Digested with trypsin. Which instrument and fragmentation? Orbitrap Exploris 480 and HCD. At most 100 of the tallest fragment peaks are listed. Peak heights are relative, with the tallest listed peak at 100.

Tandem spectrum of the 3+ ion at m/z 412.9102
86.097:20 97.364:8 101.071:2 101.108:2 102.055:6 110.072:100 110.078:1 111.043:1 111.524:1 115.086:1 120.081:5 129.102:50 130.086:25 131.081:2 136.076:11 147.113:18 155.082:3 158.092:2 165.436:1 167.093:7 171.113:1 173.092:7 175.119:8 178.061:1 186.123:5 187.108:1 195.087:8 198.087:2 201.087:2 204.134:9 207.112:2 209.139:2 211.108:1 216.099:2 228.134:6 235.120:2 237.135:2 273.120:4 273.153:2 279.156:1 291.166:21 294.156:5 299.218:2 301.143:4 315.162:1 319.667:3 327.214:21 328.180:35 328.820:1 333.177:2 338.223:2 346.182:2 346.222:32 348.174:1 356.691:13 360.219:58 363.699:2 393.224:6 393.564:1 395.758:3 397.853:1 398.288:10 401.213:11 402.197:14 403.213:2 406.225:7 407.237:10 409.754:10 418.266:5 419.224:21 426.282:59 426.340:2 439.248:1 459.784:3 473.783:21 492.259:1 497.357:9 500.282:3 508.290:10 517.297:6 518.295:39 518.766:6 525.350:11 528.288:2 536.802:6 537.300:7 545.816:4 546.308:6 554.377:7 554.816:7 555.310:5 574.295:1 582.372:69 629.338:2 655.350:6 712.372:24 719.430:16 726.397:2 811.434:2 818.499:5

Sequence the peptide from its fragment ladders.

A neutral mass of 1235.709 Da follows from the precursor at m/z 412.9102 with charge 3+.

y ions, from the C-terminus, starting at water plus a proton (19.018):
y1 147.113: +128.095 = K
y2 204.134: +57.021 = G
y3 291.166: +87.032 = S
y4 419.224: +128.058 = Q
y5 518.295: +99.071 = V
y6 655.350: +137.055 = H
y7 712.372: +57.022 = G
y8 811.434: +99.062 = V
From the last y ion up to MH+: 425.28 = a gap that this step does not resolve

We read the b series from the N-terminus, starting from a proton (1.007):
b ion 327.214: +326.207 = a gap that this step does not resolve
b ion 426.282: +99.068 = V
b ion 525.350: +99.068 = V
b ion 582.372: +57.022 = G
b ion 719.430: +137.058 = H
b ion 818.499: +99.069 = V

Result: {326.207}VVGHVQSGK, incomplete where a mass is shown.

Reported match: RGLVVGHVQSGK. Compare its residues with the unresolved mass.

326.207 = RGL (calculated 326.207)
Total: 1235.710 Da calculated, 1235.709 Da from the precursor.

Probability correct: 99%
Ions assigned: immonium H at 110.072 | b6 at 582.372 | b4 at 426.282 | b7++ at 360.219 | y1-H2O at 129.102 | y5 at 518.295 | y6++ at 328.180 | y1-NH3 at 130.086 | y7 at 712.372 | b9++ at 473.783 | y4 at 419.224 | y3 at 291.166 | b3 at 327.214 | immonium L/I at 86.097 | y1 at 147.113 | b7 at 719.430 | y4-NH3 at 402.197 | y7++ at 356.691 | y4-H2O at 401.213 | b5 at 525.350 | b8++ at 409.754 | b10-H2O++ at 508.290 | a4 at 398.288 | precursor-NH3+++ at 407.237 | y2 at 204.134 | a5 at 497.357 | internal GH at 195.087 | a6 at 554.377 | internal GH-CO at 167.093 | y8++ at 406.225 | b11-NH3++ at 537.300 | internal VVGH at 393.224 | y6 at 655.350 | b11-H2O++ at 536.802 | b10++ at 517.297 | internal VQ at 228.134 | internal VGH at 294.156 | b8 at 818.499 | y2-H2O at 186.123 | internal QSG at 273.120 | y5-H2O at 500.282 | y6-NH3++ at 319.667 | immonium Q at 101.071 | a3 at 299.218 | internal HV-CO at 209.139 | immonium K at 101.108 | internal QS-H2O at 198.087 | internal QS at 216.099 | internal HV at 237.135 | y8 at 811.434 | y3-H2O at 273.153 | y2-NH3 at 187.108 | internal GL at 171.113 | y7-NH3++ at 348.174